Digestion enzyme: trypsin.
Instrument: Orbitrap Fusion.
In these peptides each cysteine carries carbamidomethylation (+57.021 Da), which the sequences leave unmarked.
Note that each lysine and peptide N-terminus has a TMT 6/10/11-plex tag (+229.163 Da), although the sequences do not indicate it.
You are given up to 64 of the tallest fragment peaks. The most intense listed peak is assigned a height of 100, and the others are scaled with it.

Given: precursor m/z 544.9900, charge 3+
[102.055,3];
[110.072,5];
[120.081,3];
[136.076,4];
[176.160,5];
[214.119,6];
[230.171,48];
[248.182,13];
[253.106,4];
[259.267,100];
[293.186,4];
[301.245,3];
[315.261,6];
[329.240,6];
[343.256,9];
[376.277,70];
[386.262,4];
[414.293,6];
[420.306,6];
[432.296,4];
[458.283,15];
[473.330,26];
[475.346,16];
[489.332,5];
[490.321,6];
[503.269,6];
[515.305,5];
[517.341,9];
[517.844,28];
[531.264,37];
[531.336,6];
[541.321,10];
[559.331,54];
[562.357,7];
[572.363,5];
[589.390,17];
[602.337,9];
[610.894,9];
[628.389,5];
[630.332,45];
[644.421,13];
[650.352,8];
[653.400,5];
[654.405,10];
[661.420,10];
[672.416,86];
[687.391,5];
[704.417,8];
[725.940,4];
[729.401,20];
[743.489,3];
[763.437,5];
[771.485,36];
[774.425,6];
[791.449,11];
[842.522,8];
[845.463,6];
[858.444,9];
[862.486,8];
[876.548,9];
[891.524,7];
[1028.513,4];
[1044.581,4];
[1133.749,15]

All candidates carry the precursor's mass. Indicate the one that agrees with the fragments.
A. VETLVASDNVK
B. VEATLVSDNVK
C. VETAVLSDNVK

The answer is VETLVASDNVK, option A. How many b and y ions does each candidate match? 13 for A, 9 for B and 10 for C.

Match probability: 99%
Assigned peaks: 102.055: immonium E, 214.119: internal NV, 230.171: intact tag, 301.245: a1, 329.240: b1, 376.277: y1, 458.283: b2, 475.346: y2, 531.336: a3, 541.321: b3-H2O, 559.331: b3, 572.363: y3-NH3, 589.390: y3, 644.421: a4, 654.405: b4-H2O, 672.416: b4, 687.391: y4-NH3, 704.417: y4, 743.489: a5, 771.485: b5, 774.425: y5-NH3, 791.449: y5, 842.522: b6, 845.463: y6-NH3, 862.486: y6, 1044.581: b8